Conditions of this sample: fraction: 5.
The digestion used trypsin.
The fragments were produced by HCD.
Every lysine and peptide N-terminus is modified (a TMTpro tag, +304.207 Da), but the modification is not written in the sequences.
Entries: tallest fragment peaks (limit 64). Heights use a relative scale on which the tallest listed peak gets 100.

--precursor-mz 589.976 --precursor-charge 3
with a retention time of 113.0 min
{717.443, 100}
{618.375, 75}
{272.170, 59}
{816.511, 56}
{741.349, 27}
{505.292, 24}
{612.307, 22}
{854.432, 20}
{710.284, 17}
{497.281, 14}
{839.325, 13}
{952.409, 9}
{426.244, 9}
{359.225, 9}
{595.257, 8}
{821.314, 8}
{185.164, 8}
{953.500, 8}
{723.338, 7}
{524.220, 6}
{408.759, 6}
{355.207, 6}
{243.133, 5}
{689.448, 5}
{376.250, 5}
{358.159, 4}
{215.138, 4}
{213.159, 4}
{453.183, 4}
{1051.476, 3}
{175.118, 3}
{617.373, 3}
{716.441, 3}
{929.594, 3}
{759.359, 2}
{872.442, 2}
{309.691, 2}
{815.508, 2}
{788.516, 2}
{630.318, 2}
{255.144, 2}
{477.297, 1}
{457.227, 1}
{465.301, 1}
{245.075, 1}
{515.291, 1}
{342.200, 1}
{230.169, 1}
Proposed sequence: AELVVIEDAAT[+79.9663]PR
P(correct): 0.99
Mods: phosphorylation on T11
Molecular formula: C68[13C]7H128N17[15N]2O27P
Calculated mass: 1766.9140 Da
Share of listed intensity explained: 93%
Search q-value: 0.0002
Precursor neutral mass: 1766.906 Da
Identified fragments:
{717.443, 100} "b4"
{618.375, 75} "b3"
{272.170, 59} "y2"
{816.511, 56} "b5"
{741.349, 27} "y7-H3PO4"
{505.292, 24} "b2"
{612.307, 22} "y6-H3PO4"
{854.432, 20} "y8-H3PO4"
{710.284, 17} "y6"
{497.281, 14} "y5-H3PO4"
{839.325, 13} "y7"
{952.409, 9} "y8"
{426.244, 9} "y4-H3PO4"
{359.225, 9} "unassigned"
{595.257, 8} "y5"
{821.314, 8} "y7-H2O"
{185.164, 8} "internal LV-CO"
{953.500, 8} "y9-H3PO4"
{723.338, 7} "unassigned"
{524.220, 6} "y4"
{408.759, 6} "unassigned"
{355.207, 6} "y3-H3PO4"
{243.133, 5} "internal EL"
{689.448, 5} "a4"
{376.250, 5} "b1"
{358.159, 4} "internal IED"
{215.138, 4} "internal EL-CO"
{213.159, 4} "internal LV"
{453.183, 4} "y3"
{1051.476, 3} "y9"
{175.118, 3} "y1"
{617.373, 3} "unassigned"
{716.441, 3} "unassigned"
{929.594, 3} "b6"
{759.359, 2} "unassigned"
{872.442, 2} "unassigned"
{309.691, 2} "unassigned"
{815.508, 2} "unassigned"
{788.516, 2} "a5"
{630.318, 2} "unassigned"
{255.144, 2} "y2-NH3"
{477.297, 1} "a2"
{457.227, 1} "internal VIED"
{465.301, 1} "unassigned"
{245.075, 1} "internal ED"
{515.291, 1} "unassigned"
{342.200, 1} "internal ELV"
{230.169, 1} "unassigned"